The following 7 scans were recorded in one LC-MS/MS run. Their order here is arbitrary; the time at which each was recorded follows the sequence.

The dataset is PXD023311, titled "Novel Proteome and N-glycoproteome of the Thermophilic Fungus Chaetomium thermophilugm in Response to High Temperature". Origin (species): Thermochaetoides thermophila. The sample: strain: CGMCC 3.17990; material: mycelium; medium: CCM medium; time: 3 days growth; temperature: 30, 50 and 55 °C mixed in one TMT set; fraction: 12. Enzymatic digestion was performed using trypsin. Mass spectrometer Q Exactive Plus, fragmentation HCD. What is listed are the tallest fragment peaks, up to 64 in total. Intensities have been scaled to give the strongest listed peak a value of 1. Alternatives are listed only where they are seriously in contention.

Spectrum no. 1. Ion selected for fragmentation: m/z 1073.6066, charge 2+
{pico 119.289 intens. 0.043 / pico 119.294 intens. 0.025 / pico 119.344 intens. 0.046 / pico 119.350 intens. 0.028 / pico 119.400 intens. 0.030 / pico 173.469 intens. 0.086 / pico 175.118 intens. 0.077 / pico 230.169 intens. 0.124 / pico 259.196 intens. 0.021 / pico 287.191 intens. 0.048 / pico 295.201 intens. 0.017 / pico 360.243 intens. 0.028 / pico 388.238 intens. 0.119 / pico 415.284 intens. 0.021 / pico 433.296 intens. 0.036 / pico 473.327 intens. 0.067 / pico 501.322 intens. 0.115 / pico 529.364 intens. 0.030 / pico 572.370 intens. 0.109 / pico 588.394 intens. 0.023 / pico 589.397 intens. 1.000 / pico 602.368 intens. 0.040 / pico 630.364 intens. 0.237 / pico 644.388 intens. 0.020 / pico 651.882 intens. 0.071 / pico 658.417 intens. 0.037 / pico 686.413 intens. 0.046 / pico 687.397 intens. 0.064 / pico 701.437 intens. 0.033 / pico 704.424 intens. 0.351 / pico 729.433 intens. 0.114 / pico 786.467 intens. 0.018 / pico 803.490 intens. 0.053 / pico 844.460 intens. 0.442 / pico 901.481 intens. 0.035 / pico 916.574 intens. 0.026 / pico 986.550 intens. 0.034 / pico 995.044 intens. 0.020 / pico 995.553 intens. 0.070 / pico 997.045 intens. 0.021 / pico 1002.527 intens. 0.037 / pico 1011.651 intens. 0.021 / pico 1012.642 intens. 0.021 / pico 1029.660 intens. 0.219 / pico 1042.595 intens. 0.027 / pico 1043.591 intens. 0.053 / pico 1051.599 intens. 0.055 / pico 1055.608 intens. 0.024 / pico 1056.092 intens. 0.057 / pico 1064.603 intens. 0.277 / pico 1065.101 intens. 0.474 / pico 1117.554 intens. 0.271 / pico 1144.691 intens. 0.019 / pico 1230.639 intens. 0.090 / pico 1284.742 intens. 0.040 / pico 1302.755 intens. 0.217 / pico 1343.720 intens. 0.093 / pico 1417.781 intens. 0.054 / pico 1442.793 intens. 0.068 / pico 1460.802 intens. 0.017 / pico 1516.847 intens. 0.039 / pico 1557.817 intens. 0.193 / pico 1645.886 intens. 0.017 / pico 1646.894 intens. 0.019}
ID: [TMT6plex]-GTIEVDGTDLIVN[Deamidated]GK[TMT6plex]R
Chance of being right: 0.99
Fragment annotation: 175.118 is y1 | 230.169 is tag ion | 259.196 is a1 | 287.191 is b1 | 360.243 is a2 | 388.238 is b2 | 415.284 is int GK[TMT6plex] | 473.327 is a3 | 501.322 is b3 | 572.370 is y3-NH3 | 589.397 is y3 | 602.368 is a4 | 630.364 is b4 | 651.882 is y10²⁺ | 686.413 is y4-H2O | 687.397 is y4-NH3 | 701.437 is a5 | 704.424 is y4 | 729.433 is b5 | 786.467 is y5-NH3 | 803.490 is y5 | 844.460 is b6 | 901.481 is b7 | 916.574 is y6 | 986.550 is b15²⁺ | 1002.527 is b8 | 1012.642 is y7-NH3 | 1029.660 is y7 | 1064.603 is parent-H2O²⁺ | 1065.101 is parent-NH3²⁺ | 1117.554 is b9 | 1144.691 is y8 | 1230.639 is b10 | 1284.742 is y10-H2O | 1302.755 is y10 | 1343.720 is b11 | 1417.781 is y11 | 1442.793 is b12 | 1516.847 is y12 | 1557.817 is b13 | 1645.886 is y13 | 1646.894 is y13 M+1
Retention time: 22.7 min

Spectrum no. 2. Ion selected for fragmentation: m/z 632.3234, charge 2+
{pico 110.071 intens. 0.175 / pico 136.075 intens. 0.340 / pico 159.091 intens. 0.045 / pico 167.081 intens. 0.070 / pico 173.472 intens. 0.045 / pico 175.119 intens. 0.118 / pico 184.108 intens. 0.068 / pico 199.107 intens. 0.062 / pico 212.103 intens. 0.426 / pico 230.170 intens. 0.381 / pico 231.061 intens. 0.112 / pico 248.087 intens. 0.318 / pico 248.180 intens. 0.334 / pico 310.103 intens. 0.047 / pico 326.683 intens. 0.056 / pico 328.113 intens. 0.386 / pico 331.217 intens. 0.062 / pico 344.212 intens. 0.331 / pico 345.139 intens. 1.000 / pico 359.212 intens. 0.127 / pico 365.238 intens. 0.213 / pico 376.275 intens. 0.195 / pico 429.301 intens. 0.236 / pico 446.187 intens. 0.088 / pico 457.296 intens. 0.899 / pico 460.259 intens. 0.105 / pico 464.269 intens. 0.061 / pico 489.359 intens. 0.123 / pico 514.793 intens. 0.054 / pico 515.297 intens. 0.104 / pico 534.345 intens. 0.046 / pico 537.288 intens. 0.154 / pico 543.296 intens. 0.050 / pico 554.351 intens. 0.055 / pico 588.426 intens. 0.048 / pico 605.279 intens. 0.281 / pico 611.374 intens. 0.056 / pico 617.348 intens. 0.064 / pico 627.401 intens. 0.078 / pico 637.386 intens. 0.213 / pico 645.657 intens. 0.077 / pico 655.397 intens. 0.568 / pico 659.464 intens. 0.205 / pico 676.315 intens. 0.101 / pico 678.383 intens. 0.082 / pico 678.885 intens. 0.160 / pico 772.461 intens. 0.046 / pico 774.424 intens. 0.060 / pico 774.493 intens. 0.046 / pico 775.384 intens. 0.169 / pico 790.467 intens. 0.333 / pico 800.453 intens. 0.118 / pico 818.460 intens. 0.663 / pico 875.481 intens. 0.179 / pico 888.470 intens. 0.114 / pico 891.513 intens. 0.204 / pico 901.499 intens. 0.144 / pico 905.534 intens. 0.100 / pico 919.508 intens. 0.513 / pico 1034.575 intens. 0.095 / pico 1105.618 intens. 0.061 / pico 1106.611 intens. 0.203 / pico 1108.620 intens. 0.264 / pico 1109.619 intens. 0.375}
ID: [TMT6plex]-NLPTYTPND
Chance of being right: 0.99
Fragment annotation: 136.075 is imm Y | 184.108 is int PN-CO | 199.107 is int PT | 212.103 is int PN | 230.170 is tag ion | 231.061 is y2-NH3 | 248.087 is y2 | 328.113 is y3-NH3 | 344.212 is b1 | 345.139 is y3 | 429.301 is a2 | 446.187 is y4 | 457.296 is b2 | 554.351 is b3 | 627.401 is a4 | 637.386 is b4-H2O | 655.397 is b4 | 790.467 is a5 | 800.453 is b5-H2O | 818.460 is b5 | 891.513 is a6 | 901.499 is b6-H2O | 919.508 is b6
Retention time: 19.3 min

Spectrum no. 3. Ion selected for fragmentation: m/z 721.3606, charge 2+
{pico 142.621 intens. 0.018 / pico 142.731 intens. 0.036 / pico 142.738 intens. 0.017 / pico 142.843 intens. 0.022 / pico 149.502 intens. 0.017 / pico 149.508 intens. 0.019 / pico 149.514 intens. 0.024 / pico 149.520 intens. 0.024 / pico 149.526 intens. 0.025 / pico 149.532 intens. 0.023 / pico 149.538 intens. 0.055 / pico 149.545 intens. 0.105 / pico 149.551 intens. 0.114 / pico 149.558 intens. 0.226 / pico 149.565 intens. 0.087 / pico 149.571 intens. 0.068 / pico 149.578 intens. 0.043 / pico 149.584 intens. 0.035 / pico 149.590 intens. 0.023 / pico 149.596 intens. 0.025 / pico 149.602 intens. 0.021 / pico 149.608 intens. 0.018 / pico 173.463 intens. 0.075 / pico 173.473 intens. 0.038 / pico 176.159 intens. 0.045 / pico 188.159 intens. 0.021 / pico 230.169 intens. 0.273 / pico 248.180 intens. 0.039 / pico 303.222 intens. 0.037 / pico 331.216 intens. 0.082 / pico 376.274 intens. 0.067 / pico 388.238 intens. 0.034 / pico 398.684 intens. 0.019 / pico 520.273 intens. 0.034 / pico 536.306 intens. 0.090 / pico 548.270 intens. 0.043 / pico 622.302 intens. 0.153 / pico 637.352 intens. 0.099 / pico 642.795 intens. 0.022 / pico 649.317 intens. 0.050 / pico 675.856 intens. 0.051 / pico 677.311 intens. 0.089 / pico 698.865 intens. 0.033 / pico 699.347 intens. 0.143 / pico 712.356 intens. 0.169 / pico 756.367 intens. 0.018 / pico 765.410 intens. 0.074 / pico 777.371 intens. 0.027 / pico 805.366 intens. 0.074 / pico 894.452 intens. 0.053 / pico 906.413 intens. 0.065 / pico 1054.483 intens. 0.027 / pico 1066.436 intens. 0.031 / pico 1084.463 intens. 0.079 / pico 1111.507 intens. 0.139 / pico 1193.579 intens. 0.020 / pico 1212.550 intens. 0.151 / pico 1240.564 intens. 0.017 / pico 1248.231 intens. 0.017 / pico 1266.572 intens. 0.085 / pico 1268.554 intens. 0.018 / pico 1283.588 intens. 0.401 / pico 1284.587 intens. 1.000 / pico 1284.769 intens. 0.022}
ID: [TMT6plex]-TGC[Carbamidomethyl]EQTC[Carbamidomethyl]K[TMT6plex]
Chance of being right: 0.99
Fragment annotation: 230.169 is tag ion | 303.222 is a1 | 331.216 is b1 | 376.274 is y1 | 388.238 is b2 | 520.273 is a3 | 536.306 is y2 | 548.270 is b3 | 637.352 is y3 | 649.317 is a4 | 677.311 is b4 | 712.356 is parent-H2O²⁺ | 765.410 is y4 | 777.371 is a5 | 805.366 is b5 | 894.452 is y5 | 906.413 is b6 | 1054.483 is y6 | 1066.436 is b7 | 1111.507 is y7
Retention time: 8.1 min

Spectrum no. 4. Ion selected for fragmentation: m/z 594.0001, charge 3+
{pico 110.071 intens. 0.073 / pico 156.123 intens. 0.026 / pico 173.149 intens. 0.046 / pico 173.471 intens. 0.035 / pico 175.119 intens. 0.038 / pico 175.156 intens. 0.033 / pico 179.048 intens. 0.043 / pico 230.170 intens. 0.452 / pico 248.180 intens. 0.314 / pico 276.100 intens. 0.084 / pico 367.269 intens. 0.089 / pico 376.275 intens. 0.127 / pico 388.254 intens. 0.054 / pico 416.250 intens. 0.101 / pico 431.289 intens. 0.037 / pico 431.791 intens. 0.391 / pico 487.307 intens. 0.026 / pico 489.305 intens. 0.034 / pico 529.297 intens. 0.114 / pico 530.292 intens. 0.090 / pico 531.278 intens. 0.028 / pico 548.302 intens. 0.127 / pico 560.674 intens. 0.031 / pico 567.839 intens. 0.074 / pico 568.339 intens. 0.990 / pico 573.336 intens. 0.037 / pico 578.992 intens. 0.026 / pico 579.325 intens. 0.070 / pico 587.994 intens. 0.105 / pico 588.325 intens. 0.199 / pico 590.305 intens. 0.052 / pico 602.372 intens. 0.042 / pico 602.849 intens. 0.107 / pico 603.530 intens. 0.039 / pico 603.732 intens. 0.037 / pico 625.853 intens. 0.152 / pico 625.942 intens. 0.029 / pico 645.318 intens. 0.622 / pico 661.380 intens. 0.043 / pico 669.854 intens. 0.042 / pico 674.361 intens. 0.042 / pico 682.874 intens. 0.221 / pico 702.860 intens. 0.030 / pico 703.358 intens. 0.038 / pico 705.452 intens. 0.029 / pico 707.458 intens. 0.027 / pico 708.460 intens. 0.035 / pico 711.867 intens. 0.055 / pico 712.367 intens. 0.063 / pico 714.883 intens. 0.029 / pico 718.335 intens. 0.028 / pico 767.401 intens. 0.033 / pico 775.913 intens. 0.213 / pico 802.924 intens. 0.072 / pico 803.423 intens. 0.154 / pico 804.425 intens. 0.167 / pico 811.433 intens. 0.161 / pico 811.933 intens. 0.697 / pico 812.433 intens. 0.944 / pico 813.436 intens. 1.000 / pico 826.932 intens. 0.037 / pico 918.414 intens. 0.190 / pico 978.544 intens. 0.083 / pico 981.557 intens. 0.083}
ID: [TMT6plex]-WNN[Deamidated]GTDEK[TMT6plex]K[TMT6plex]
Chance of being right: 0.99
Fragment annotation: 230.170 is tag ion | 367.269 is y2²⁺ | 376.275 is y1 | 388.254 is a1 | 416.250 is b1 | 431.791 is y3²⁺ | 489.305 is y4²⁺ | 530.292 is b2 | 568.339 is y6²⁺ | 587.994 is parent-H2O³⁺ | 588.325 is parent-NH3³⁺ | 625.853 is y7²⁺ | 645.318 is b3 | 674.361 is y8-NH3²⁺ | 682.874 is y8²⁺ | 702.860 is b8²⁺ | 703.358 is b8²⁺ M+1 | 918.414 is b6
Retention time: 14.4 min

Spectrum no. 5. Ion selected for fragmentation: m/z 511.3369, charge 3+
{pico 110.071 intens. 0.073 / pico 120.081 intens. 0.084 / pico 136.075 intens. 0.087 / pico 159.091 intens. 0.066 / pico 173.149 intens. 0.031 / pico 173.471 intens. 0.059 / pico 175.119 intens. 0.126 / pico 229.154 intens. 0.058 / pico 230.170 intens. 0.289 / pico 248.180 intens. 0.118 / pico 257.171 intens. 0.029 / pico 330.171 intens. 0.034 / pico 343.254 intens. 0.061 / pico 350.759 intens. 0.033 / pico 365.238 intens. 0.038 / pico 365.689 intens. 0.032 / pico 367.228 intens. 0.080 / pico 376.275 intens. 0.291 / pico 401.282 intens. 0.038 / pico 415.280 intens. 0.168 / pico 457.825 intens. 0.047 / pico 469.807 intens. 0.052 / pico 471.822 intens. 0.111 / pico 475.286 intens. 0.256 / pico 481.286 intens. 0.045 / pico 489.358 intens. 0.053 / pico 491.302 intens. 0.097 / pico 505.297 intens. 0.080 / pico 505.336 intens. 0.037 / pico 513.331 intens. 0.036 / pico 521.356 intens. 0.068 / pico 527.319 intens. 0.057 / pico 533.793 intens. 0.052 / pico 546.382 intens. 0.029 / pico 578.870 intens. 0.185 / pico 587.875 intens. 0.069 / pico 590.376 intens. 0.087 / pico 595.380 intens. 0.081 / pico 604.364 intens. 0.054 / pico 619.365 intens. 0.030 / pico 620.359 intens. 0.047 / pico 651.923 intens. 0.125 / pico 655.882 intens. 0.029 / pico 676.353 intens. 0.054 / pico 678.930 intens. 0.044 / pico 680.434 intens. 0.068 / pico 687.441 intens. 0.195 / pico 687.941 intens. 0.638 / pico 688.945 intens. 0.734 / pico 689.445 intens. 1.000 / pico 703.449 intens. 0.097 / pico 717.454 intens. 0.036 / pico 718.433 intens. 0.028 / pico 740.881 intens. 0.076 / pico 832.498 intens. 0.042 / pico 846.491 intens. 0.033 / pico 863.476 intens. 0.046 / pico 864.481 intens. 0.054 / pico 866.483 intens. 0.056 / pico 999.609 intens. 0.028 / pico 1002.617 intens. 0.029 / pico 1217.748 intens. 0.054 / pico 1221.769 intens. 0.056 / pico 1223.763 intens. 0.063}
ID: [TMT6plex]-LK[TMT6plex]ELVDK[TMT6plex]
Chance of being right: 0.99
Fragment annotation: 230.170 is tag ion | 343.254 is b1 | 350.759 is b2²⁺ | 376.275 is y1 | 415.280 is b3²⁺ | 471.822 is b4²⁺ | 491.302 is y2 | 505.336 is parent-H2O³⁺ | 521.356 is b5²⁺ | 578.870 is b6²⁺ | 595.380 is y6²⁺ | 703.449 is y4 | 832.498 is y5
Retention time: 20.8 min

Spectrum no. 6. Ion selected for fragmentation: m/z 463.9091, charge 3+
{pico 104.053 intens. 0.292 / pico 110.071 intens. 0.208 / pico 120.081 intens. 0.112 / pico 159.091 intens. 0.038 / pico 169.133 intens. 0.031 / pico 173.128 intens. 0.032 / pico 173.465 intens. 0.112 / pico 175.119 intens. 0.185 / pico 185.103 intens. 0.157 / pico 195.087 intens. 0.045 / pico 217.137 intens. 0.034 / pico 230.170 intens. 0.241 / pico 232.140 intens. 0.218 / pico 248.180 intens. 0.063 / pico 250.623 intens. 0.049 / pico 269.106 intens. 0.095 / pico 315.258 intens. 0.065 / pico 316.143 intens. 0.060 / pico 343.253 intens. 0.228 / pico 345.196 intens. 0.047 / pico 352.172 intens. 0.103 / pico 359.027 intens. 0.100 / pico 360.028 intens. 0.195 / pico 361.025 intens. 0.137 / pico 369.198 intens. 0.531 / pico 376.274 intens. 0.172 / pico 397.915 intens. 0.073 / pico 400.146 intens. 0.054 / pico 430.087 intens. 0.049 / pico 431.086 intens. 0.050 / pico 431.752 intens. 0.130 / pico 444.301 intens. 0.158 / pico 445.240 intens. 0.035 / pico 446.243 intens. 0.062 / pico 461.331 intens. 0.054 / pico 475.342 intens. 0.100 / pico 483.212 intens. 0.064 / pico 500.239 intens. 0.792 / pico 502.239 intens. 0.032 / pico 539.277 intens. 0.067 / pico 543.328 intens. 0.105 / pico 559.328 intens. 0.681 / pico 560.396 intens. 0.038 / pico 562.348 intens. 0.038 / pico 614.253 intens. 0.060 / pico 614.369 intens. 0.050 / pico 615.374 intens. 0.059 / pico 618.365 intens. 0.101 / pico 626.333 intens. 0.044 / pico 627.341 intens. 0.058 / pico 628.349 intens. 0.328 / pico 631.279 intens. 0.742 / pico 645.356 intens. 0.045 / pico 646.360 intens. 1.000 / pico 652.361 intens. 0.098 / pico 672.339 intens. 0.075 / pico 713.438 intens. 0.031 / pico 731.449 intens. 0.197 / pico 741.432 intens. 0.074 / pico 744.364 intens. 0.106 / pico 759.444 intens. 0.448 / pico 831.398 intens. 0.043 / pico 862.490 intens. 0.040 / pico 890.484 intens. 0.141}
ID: [TMT6plex]-LTN[Deamidated]SLMMHGR
Chance of being right: 0.99
Fragment annotation: 104.053 is imm M | 110.071 is imm H | 175.119 is y1 | 185.103 is y3²⁺ | 195.087 is int HG | 230.170 is tag ion | 232.140 is y2 | 250.623 is y4²⁺ | 269.106 is int MH | 315.258 is a1 | 316.143 is y5²⁺ | 343.253 is b1 | 352.172 is y3-NH3 | 369.198 is y3 | 400.146 is int MMH | 444.301 is b2 | 483.212 is y4-NH3 | 500.239 is y4 | 559.328 is b3 | 614.253 is y5-NH3 | 618.365 is a4 | 628.349 is b4-H2O | 631.279 is y5 | 646.360 is b4 | 731.449 is a5 | 741.432 is b5-H2O | 744.364 is y6 | 759.444 is b5 | 831.398 is y7 | 862.490 is a6 | 890.484 is b6
Retention time: 17.5 min

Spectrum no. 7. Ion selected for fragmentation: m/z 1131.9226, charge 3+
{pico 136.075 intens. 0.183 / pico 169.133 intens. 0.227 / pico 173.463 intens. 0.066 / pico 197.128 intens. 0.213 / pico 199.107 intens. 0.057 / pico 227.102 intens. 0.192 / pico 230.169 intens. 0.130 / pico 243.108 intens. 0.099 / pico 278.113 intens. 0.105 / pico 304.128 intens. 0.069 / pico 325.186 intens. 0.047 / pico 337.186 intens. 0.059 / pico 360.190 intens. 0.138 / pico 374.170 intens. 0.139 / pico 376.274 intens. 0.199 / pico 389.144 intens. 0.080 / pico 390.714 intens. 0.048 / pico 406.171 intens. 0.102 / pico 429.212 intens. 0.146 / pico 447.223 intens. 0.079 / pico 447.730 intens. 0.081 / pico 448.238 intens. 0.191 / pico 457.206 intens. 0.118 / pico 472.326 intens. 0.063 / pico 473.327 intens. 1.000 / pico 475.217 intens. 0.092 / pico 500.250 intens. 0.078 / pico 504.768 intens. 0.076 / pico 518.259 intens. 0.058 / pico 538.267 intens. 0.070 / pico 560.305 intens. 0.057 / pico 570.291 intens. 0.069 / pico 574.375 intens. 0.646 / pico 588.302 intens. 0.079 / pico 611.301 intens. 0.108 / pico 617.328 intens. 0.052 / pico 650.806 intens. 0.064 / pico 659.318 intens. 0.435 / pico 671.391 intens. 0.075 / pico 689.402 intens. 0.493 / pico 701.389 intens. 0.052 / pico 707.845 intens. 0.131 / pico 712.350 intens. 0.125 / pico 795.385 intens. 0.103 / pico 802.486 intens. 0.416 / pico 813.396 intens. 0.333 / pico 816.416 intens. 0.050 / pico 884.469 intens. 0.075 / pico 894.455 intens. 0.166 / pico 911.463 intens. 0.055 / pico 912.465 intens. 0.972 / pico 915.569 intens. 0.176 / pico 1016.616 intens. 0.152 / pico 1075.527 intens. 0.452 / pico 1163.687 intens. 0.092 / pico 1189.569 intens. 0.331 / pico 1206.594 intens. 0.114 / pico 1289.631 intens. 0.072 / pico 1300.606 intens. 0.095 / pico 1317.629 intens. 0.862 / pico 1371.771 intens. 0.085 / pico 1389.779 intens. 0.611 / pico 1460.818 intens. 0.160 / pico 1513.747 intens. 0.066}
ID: [TMT6plex]-W[Dioxidation]YTTVYNQPVYSAVAPEFTLLDTPK[TMT6plex]
Chance of being right: 0.90
Fragment annotation: 136.075 is imm Y | 169.133 is int PV-CO | 197.128 is int PV | 199.107 is int TP | 227.102 is int PE | 230.169 is tag ion | 243.108 is int NQ | 278.113 is int YN | 325.186 is int QPV | 360.190 is int PVY | 374.170 is int PEF | 376.274 is y1 | 406.171 is int YNQ | 447.223 is int PVYS | 448.238 is b1 | 473.327 is y2 | 475.217 is int PEFT | 518.259 is int PVYSA | 574.375 is y3 | 588.302 is int PEFTL | 611.301 is b2 | 617.328 is int PVYSAV | 671.391 is y4-H2O | 689.402 is y4 | 701.389 is int PEFTLL | 712.350 is b3 | 795.385 is b4-H2O | 802.486 is y5 | 813.396 is b4 | 884.469 is a5 | 894.455 is b5-H2O | 912.465 is b5 | 915.569 is y6 | 1016.616 is y7 | 1075.527 is b6 | 1163.687 is y8 | 1189.569 is b7 | 1289.631 is a8 | 1300.606 is b8-NH3 | 1317.629 is b8 | 1371.771 is y10-H2O | 1389.779 is y10 | 1460.818 is y11 | 1513.747 is b10
Retention time: 33.8 min